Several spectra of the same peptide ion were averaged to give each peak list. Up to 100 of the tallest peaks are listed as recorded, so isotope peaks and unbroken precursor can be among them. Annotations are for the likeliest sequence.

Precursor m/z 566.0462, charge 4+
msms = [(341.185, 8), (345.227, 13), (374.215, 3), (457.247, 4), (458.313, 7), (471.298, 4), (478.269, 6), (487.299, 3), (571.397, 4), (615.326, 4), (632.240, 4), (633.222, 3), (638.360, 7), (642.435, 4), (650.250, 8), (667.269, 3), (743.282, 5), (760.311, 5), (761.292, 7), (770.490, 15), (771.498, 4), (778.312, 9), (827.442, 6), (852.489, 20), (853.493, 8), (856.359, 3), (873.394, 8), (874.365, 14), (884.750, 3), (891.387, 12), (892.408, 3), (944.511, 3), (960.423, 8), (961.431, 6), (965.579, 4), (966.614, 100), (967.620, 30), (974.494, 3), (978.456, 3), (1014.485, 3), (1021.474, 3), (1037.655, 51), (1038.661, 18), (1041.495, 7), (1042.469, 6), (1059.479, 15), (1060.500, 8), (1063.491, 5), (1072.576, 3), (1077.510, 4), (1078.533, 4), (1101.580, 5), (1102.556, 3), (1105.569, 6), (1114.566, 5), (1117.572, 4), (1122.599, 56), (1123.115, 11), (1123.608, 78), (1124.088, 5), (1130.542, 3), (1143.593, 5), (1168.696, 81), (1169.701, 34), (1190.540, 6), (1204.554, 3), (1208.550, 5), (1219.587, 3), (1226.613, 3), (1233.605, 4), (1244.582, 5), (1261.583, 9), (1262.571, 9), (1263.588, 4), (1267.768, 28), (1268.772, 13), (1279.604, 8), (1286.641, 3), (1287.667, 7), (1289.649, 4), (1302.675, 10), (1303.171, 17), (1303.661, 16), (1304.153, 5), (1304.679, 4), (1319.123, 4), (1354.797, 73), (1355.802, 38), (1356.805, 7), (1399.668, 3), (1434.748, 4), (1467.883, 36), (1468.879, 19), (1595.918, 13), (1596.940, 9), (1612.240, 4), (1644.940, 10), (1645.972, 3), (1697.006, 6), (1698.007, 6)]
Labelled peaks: [(345.227, "y3"), (457.247, "int NTQL"), (458.313, "y4"), (571.397, "y5"), (632.240, "b6-H2O"), (633.222, "b6-NH3"), (642.435, "y6"), (650.250, "b6"), (760.311, "b7-H2O"), (761.292, "b7-NH3"), (770.490, "y8"), (771.498, "y8 iso1"), (778.312, "b7"), (873.394, "b8-H2O"), (874.365, "b8-NH3"), (891.387, "b8"), (960.423, "b9-H2O"), (961.431, "b9-H2O iso1"), (966.614, "y10"), (967.620, "y10 iso1"), (1037.655, "y11"), (1038.661, "y11 iso1"), (1059.479, "b10-H2O"), (1077.510, "b10")]
Best match: MTDSNTQLSVM(ox)APVGAALLGLR
Certainty: 0.99
Alternatives: none found
Calculated mass: 2260.1555 Da
Share of listed intensity explained: 30%
Cleavages seen: 11 of 21
From protein: Regulator of nucleoside diphosphate kinase (rnk, P0AFW4)
Protein positions: 81-102

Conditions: The sample material stems from Escherichia coli. Fragmented by HCD.